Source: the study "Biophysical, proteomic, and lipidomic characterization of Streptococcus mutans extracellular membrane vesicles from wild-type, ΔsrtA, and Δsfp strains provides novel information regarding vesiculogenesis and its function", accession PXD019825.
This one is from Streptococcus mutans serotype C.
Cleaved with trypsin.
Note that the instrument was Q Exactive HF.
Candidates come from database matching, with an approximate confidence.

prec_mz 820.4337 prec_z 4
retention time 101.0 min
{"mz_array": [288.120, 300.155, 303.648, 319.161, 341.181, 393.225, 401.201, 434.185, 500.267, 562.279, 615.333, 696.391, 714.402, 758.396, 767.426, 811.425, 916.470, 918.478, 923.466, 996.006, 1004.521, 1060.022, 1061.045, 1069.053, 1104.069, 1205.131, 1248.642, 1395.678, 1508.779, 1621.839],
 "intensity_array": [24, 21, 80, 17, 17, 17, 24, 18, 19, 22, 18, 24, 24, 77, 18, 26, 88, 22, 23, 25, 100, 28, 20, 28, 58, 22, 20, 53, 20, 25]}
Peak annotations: y3 (319.161) | y4 (434.185) | y5 (562.279) | y7 (758.396) | y9 (916.470) | y13 (1395.678) | y14 (1508.779) | y15 (1621.839) | y15^2 (811.425) | y19^2 (1004.521) | y21^2 (1104.069) | b6 (615.333) | b7 (714.402) | y12-H2O (1248.642) | y19-NH3^2 (996.006) | y20-NH3^2 (1060.022) | b7-H2O (696.391) | b8-H2O (767.426) | int(TGE) (288.120) | int(GEL) (300.155) | int(LTGE) (401.201)
Proposed sequence: TLTGELVASSLAQGDTILIENHVGTPVKDDGK (confidence 0.90)
Molecular formula: C141H236N38O51 | Theoretical neutral mass: 3277.7042 Da | Mass error: +0.5 ppm | Share of listed intensity explained: 75% | Backbone bonds with an ion: 12 of 31 | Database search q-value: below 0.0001 | Species: Streptococcus mutans | Observed mass: 3277.706 Da | Order not shown by the fragments: T1-L6, A8-L11, A12-Q13, G14-I17, E20-V23, G24-T25, P26-V27, D30-K32